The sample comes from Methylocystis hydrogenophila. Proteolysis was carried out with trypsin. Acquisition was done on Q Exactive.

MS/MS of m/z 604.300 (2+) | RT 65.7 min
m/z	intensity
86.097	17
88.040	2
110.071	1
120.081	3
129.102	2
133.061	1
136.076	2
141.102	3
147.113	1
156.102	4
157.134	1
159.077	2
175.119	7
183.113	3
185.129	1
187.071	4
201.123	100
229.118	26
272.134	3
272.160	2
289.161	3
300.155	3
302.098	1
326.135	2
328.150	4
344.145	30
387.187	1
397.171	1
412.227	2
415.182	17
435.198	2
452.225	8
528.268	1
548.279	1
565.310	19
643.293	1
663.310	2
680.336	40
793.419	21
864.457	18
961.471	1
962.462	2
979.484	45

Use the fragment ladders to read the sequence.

The precursor, m/z 604.300 with charge state 2+, has neutral mass 1206.585 Da.

y series | from C-terminus | start H2O + H+ (19.018):
y1 175.119: +156.101 = R
y2 289.161: +114.042 = N
y3 452.225: +163.064 = Y
y4 565.310: +113.085 = L/I
y5 680.336: +115.026 = D
y6 793.419: +113.083 = L/I
y7 864.457: +71.038 = A
y8 979.484: +115.027 = D
Taking the last y ion from MH+ leaves 228.11 = a mass that would fit D + L/I, or E + V, or M + P

b ladder (N-terminus first), start = proton (1.007):
b2 229.118: +228.111 = a mass that would fit D + L/I, or E + V, or M + P
b3 344.145: +115.027 = D
b4 415.182: +71.037 = A
b5 528.268: +113.086 = L/I
b6 643.293: +115.025 = D

Putting the steps together: {228.111}DALDLYNR. This is not a full sequence. Read L as L or I.

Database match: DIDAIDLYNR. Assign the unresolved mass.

DI accounts for the 228.111 gap (calc. 228.111).
Its calculated mass is 1206.588 Da, and the precursor gives 1206.585.

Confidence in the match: almost certain, 99%
Peak labels: a2 at 201.123, y8 at 979.484, y5 at 680.336, b3 at 344.145, b2 at 229.118, y6 at 793.419, y4 at 565.310, y7 at 864.457, Imm-L/I at 86.097, b4 at 415.182, y3 at 452.225, y1 at 175.119, int DA at 187.071, y2-NH3 at 272.134, y2 at 289.161, int IDA at 300.155, a1 at 88.040, int DA-CO at 159.077, y3-NH3 at 435.198, y8-NH3 at 962.462, y5-NH3 at 663.310, Imm-Y at 136.076, b3-H2O at 326.135, int AI-CO at 157.134, b5 at 528.268, b6 at 643.293, y8-H2O at 961.471, y4-NH3 at 548.279, b4-H2O at 397.171, a4 at 387.187, int AI at 185.129